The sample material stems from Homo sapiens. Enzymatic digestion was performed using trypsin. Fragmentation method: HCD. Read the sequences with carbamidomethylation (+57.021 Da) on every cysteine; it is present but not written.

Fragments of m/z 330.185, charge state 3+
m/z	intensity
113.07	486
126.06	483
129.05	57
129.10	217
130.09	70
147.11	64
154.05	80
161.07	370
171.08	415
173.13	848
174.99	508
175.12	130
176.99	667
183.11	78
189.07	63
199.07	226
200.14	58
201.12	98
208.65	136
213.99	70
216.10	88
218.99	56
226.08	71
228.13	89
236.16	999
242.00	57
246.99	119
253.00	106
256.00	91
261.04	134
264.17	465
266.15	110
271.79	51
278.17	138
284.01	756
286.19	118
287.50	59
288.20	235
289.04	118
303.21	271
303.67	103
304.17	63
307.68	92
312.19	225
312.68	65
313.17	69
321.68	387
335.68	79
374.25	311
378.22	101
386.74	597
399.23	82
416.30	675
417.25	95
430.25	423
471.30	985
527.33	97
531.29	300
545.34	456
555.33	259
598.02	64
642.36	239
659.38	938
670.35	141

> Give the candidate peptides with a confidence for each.
ESLNELRK
ID confidence: almost certain

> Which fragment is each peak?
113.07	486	?
126.06	483	?
129.05	57	?
129.10	217	y1-H2O
130.09	70	y1-NH3
147.11	64	y1
154.05	80	?
161.07	370	?
171.08	415	?
173.13	848	?
174.99	508	?
175.12	130	?
176.99	667	?
183.11	78	?
189.07	63	?
199.07	226	b2-H2O
200.14	58	y3-NH3²⁺
201.12	98	?
208.65	136	y3²⁺
213.99	70	?
216.10	88	?
218.99	56	?
226.08	71	?
228.13	89	?
236.16	999	?
242.00	57	?
246.99	119	?
253.00	106	?
256.00	91	?
261.04	134	?
264.17	465	y4-H2O²⁺
266.15	110	?
271.79	51	?
278.17	138	?
284.01	756	?
286.19	118	y2-NH3
287.50	59	?
288.20	235	?
289.04	118	?
303.21	271	y2
303.67	103	?
304.17	63	?
307.68	92	?
312.19	225	?
312.68	65	?
313.17	69	?
321.68	387	y5-NH3²⁺
335.68	79	?
374.25	311	?
378.22	101	y6-NH3²⁺
386.74	597	y6²⁺
399.23	82	int. ELR
416.30	675	y3
417.25	95	?
430.25	423	y7²⁺
471.30	985	?
527.33	97	y4-H2O
531.29	300	?
545.34	456	y4
555.33	259	?
598.02	64	?
642.36	239	y5-NH3
659.38	938	y5
670.35	141	?

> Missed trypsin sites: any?
1 left uncut: after R7.

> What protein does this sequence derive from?
UV radiation resistance-associated gene protein (UVRAG, Q9P2Y5), residues 291 to 298.

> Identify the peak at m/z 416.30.
Assignment for m/z 416.30: y3, i.e. the last 3 residues (LRK), charge 1+.